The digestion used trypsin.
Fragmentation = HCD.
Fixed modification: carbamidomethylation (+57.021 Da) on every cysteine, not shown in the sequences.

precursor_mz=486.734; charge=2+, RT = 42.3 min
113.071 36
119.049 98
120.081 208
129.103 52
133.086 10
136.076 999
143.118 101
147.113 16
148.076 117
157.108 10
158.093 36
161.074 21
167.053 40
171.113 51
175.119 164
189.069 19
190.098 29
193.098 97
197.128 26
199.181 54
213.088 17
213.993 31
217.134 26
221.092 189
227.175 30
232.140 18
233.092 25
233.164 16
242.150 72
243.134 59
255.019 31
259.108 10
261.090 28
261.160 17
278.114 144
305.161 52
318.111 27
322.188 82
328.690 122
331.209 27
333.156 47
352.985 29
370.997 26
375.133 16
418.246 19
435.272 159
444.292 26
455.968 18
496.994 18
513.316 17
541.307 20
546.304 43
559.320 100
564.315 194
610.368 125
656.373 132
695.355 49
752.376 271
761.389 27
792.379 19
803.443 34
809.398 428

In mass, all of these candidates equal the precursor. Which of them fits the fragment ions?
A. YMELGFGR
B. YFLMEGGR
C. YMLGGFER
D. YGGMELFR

D, peptide YGGMELFR. Matching b and y ions: 3 for A, 3 for B, 2 for C and 9 for D.

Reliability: near certain, 99%
Assignments:
imm. Y: 136.076
y7: 809.398
y6: 752.376
imm. F: 120.081
y4: 564.315
b2: 221.092
y1: 175.119
y3: 435.272
b3: 278.114
a2: 193.098
y2: 322.188
internal EL: 243.134
y2-NH3: 305.161
y5: 695.355
y4-H2O: 546.304
y1-NH3: 158.093
internal ME: 261.090
internal GME: 318.111
internal GM-CO: 161.074
internal GM: 189.069
y7-NH3: 792.379
y3-NH3: 418.246
internal LF: 261.160
internal GGME: 375.133
internal LF-CO: 233.164
y1-H2O: 157.108